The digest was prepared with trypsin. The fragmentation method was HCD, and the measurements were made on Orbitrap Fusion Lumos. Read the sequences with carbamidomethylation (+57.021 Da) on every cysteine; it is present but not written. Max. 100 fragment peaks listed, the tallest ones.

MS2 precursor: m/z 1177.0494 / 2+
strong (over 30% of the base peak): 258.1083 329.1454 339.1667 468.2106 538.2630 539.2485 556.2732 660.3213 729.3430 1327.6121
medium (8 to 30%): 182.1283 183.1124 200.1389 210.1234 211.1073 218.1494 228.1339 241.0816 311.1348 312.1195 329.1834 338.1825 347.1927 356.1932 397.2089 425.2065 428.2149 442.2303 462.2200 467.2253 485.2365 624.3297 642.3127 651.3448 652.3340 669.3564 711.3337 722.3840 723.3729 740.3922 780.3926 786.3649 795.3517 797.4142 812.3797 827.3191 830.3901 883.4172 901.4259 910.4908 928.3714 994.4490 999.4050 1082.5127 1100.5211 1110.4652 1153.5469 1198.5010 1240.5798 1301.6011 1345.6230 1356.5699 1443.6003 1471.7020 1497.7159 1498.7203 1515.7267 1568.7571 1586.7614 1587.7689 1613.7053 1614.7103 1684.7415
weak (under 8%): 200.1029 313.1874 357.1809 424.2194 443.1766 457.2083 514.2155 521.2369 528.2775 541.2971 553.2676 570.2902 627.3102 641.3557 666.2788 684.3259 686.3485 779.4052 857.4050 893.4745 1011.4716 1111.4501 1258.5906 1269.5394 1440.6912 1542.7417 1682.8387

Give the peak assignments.
y6 at 660.3213; b5-NH3 at 539.2485; b4-NH3 at 468.2106; int QEA at 329.1454; b5 at 556.2732; b3-NH3 at 339.1667; int QE at 258.1083; y7-H3PO4 at 729.3430; b5-H2O at 538.2630; y14 at 1443.6003; b6-NH3 at 652.3340; b4 at 485.2365; b2 at 228.1339; b6 at 669.3564; a2 at 200.1389; b3 at 356.1932; y8-H3PO4 at 830.3901; b4-H2O at 467.2253; y9 at 999.4050; b8 at 797.4142; y6-H2O at 642.3127; y16 13C at 1614.7103; b3-H2O at 338.1825; y14-H3PO4 at 1345.6230; int VQEA at 428.2149; int QEAI at 442.2303; y17 at 1684.7415; y16 at 1613.7053; b7-NH3 at 723.3729; b6-H2O at 651.3448; y16-H3PO4 at 1515.7267; int QEA-H2O at 311.1348; y17-H3PO4 13C at 1587.7689; y9-H3PO4 at 901.4259; y11 at 1198.5010; b8-NH3 at 780.3926; y7 at 827.3191; y4 at 462.2200; b7 at 740.3922; y17-H3PO4 at 1586.7614; b2-H2O at 210.1234; b2-NH3 at 211.1073; y3-H2O at 329.1834; y11-H3PO4 at 1100.5211; y13 at 1356.5699; y3 at 347.1927; y8 at 928.3714; b7-H2O at 722.3840; y2 at 218.1494; b8-H2O at 779.4052; int AIAG at 313.1874; b9-NH3 at 893.4745; int PTDE at 443.1766; y12 at 1269.5394; int PTDEA at 514.2155; a5 at 528.2775; y13-H3PO4 at 1258.5906; int AQ at 200.1029

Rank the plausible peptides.
QVQEAIAGISSAAQATS(+79.97)PTDEAK - 0.98

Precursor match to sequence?
Calculated m/z: 1177.0496; error: -0.2 ppm.

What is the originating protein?
Catenin alpha-2 (Ctnna2, Q61301), residues 246 to 268.

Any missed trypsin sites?
Zero.